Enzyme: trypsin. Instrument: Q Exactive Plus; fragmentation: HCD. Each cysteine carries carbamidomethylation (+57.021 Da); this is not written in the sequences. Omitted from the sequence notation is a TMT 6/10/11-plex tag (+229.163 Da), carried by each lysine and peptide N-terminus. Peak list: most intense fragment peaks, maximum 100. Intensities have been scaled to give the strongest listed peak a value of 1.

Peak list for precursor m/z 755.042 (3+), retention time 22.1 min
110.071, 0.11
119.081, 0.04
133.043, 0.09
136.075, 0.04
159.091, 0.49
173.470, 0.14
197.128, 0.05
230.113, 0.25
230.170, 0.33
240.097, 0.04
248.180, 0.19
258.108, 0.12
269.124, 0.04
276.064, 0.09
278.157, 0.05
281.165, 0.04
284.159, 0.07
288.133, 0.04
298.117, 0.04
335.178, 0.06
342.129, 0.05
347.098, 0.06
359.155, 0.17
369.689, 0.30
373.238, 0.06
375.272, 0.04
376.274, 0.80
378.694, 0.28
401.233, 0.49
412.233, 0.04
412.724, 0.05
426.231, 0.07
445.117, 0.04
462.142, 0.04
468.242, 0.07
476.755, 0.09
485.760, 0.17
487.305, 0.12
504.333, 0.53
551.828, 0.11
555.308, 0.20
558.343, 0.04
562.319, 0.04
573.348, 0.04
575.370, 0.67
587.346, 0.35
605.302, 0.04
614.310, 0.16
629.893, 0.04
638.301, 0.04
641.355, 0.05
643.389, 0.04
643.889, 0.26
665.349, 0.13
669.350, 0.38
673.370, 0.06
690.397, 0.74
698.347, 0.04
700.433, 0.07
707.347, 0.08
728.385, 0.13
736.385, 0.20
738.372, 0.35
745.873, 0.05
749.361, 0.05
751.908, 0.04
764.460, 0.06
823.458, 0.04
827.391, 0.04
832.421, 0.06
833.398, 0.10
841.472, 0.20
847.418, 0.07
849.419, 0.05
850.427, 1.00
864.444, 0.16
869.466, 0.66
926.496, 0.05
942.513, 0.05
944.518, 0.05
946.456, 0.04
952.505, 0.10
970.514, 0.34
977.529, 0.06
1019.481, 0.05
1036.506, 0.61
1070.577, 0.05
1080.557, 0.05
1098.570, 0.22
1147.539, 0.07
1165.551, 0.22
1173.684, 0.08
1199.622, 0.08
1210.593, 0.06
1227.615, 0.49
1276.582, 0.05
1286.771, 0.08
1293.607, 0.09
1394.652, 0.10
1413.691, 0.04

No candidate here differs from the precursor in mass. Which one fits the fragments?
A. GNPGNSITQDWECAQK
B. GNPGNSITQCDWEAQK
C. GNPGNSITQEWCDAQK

C

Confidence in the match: 99%
Annotation: 376.274 y1; 504.333 y2; 575.370 y3; 690.397 y4; 850.427 y5; 1036.506 y6; 1165.551 y7; 1293.607 y8; 1394.652 y9; 401.233 b2; 555.308 b4; 669.350 b5; 869.466 b7; 970.514 b8; 1098.570 b9; 1227.615 b10; 1413.691 b11; 487.305 y2-NH3; 558.343 y3-NH3; 673.370 y4-NH3; 832.421 y5-H2O; 833.398 y5-NH3; 1019.481 y6-NH3; 1147.539 y7-H2O; 1276.582 y8-NH3; 638.301 y8-H2O²⁺; 738.372 b6-H2O; 952.505 b8-H2O; 1080.557 b9-H2O; 1210.593 b10-NH3; 373.238 a2; 641.355 a5; 841.472 a7; 942.513 a8; 1070.577 a9; 1199.622 a10; 749.361 p-NH3³⁺; 230.113 internal TQ; 240.097 internal QE-H2O; 258.108 internal QE; 269.124 internal NPG; 276.064 internal CD; 359.155 internal TQE; 462.142 internal WCD; 133.043 immonium C(cam); 159.091 immonium W; 230.170 intact tag